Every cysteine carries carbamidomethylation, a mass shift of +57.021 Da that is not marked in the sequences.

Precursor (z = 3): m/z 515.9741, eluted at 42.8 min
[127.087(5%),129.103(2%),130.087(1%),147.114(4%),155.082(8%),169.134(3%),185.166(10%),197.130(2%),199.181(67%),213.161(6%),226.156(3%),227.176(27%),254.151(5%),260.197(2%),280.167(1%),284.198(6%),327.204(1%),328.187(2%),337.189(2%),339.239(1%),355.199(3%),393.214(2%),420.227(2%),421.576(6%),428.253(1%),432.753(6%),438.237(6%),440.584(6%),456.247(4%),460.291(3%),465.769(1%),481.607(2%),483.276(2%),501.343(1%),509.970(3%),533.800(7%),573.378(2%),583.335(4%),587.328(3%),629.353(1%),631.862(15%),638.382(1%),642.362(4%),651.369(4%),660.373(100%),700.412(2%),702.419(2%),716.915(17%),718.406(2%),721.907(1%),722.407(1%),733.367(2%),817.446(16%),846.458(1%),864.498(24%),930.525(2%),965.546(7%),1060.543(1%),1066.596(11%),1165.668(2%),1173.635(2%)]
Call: LLGPVTTPEHQLLK (confidence 99%)
Elemental formula: C71H120N18O20
Theoretical neutral mass: 1544.8926 Da
Mass error: +5.1 ppm
Intensity explained: 79%
Stretches of unproven order: P8-H10
Assignments: y(1) +K at 147.114 | y(2) +L at 260.197 | y(4) +QL at 501.343 | y(7) +PEH at 864.498 | y(7)^2 at 432.753 | y(8) +T at 965.546 | y(8)^2 at 483.276 | y(9) +T at 1066.596 | y(9)^2 at 533.800 | y(10) +V at 1165.668 | y(10)^2 at 583.335 | y(11)^2 +P at 631.862 | y(11)^3 at 421.576 | y(12)^2 +G at 660.373 | y(12)^3 at 440.584 | y(13)^2 +L at 716.915 | b(2) +LL at 227.176 | b(3) +G at 284.198 | b(11) at 1173.635 | y(1)-18 at 129.103 | y(1)-17 at 130.087 | y(12)-18^2 at 651.369 | a(2) at 199.181 | prec-18^3 at 509.970 | internal-GP-28 at 127.087 | internal-GP at 155.082 | internal-PV-28 at 169.134 | internal-PV at 197.130 | internal-GPV at 254.151 | internal-GPVT at 355.199

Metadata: The specimen is from Homo sapiens. Fragmentation: HCD.